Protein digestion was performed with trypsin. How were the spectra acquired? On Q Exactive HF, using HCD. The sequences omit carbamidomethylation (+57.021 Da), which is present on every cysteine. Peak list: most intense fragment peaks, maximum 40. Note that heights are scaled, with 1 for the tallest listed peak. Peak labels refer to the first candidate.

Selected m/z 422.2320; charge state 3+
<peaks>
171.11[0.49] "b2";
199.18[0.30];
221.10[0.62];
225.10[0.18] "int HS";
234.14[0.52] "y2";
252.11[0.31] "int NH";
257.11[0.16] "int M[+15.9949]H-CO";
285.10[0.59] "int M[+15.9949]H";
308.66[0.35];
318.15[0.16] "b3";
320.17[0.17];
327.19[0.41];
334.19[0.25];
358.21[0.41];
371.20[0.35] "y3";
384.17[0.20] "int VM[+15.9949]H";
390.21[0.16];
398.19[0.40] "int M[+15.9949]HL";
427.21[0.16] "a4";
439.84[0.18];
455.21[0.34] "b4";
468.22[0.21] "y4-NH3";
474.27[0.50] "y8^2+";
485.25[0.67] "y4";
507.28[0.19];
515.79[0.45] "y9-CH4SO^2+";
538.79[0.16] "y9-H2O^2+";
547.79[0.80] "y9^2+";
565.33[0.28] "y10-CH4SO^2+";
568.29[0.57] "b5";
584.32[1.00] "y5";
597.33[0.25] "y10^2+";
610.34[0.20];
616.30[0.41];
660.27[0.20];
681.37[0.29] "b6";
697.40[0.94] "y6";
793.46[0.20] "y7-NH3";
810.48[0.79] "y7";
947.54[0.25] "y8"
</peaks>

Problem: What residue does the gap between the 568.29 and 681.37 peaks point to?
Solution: The observed gap, 113.08, agrees with the residue mass of leucine or isoleucine (L/I), 113.08.

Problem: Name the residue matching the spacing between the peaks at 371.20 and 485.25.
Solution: Taking the difference yields 114.05, in agreement with asparagine (N), residue mass 114.04.

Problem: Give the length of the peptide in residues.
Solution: A total of 11 residues.

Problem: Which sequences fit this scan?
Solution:
- AVM[+15.9949]HLLVNHSK	99%

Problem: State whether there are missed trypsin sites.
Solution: None were missed.

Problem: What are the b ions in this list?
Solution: b2, b3, b4, b5 and b6.

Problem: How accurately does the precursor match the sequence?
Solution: Error in ppm: -1.3 (calculated m/z 422.2325).

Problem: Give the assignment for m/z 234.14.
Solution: That peak, m/z 234.14, is y2: the last 2 residues (SK), charge 1+.